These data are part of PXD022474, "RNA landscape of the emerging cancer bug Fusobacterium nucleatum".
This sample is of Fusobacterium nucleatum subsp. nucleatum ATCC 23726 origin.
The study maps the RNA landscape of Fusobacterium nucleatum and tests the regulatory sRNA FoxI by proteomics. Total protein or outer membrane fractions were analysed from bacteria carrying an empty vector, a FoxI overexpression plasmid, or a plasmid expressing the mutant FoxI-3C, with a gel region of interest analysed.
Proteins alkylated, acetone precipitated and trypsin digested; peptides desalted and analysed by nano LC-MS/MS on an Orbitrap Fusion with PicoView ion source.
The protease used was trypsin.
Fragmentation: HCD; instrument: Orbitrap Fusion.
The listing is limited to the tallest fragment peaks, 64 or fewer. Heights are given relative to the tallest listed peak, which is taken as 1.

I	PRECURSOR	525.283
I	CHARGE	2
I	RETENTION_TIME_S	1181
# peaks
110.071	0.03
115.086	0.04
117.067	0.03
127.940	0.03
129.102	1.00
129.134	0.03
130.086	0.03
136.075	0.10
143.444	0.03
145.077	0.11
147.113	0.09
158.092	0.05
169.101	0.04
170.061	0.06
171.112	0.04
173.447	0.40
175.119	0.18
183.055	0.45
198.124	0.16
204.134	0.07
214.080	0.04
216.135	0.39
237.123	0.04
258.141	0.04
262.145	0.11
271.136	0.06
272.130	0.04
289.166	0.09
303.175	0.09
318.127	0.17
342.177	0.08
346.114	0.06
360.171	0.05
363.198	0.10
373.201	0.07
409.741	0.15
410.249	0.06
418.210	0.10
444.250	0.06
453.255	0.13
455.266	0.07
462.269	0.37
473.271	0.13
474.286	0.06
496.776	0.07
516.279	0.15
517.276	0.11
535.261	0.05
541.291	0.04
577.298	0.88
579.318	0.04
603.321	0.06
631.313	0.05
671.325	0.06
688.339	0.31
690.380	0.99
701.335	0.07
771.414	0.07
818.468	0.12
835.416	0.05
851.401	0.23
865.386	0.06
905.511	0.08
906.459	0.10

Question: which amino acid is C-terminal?
Arginine (R).

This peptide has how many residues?
The peptide has 10 residues.

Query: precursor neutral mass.
Multiplying (m/z − 1.00728) by 2 gives a neutral mass of 1048.551 Da.

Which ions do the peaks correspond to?
117.067 -> a2, 158.092 -> y1-NH3, 175.119 -> y1, 198.124 -> internal-SK-H2O, 214.080 -> b3-H2O, 216.135 -> internal-SK, 342.177 -> b4-H2O, 363.198 -> y3, 409.741 -> y7^2+, 444.250 -> y4-H2O, 453.255 -> y8^2+, 455.266 -> b5-H2O, 462.269 -> y4, 473.271 -> b5, 496.776 -> y9^2+, 516.279 -> parent-H2O^2+, 577.298 -> y5, 690.380 -> y6, 818.468 -> y7, 905.511 -> y8

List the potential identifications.
GSSKIDVTSR, secure, 99%

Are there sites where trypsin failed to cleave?
No cut occurred after K4, so the count is 1.

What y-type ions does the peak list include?
y1, y3, y4, y5, y6, y7, y8 and y9.

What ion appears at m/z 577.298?
m/z 577.298 is identified as y5, representing the last 5 residues (DVTSR), charge 1+.